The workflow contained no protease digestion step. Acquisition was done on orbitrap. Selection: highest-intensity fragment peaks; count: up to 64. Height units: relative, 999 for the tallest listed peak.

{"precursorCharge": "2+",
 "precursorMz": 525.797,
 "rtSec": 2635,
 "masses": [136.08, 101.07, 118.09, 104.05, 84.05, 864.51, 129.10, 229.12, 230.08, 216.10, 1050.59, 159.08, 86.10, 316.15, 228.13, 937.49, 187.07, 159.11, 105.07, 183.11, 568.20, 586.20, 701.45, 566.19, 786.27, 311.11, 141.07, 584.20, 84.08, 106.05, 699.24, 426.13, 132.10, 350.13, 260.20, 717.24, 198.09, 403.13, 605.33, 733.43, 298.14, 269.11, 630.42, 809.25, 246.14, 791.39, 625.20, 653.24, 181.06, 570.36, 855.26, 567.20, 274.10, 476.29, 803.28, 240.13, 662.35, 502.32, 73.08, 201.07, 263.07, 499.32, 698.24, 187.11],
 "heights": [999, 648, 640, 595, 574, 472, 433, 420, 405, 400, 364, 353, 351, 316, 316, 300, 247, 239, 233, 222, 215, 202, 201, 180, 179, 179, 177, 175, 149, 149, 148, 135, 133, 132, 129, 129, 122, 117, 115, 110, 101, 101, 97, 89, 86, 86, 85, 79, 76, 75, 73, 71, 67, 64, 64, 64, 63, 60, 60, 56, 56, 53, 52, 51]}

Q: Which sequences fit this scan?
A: GEYAKLEKI
Certainty: 0.99

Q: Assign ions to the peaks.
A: 132.10 y1, 260.20 y2, 502.32 y4, 630.42 y5, 701.45 y6, 864.51 y7, 187.07 b2, 350.13 b3, 662.35 b6, 791.39 b7, 159.08 a2, 1050.59 precursor, 476.29 internal YAKL, 499.32 internal KLEK, 84.05 immonium E-H2O, 84.08 immonium K-NH3, 86.10 immonium L/I, 136.08 immonium Y

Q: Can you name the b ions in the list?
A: b2, b3, b6 and b7.

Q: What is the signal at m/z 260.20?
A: The peak at m/z 260.20 is assigned to y2, which represents the last 2 residues (KI), charge 1+.

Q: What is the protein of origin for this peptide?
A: Citron Rho-interacting kinase (CIT, O14578), residues 622 to 630.

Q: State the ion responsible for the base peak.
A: m/z 136.08 corresponds to immonium Y, i.e. the immonium ion of tyrosine.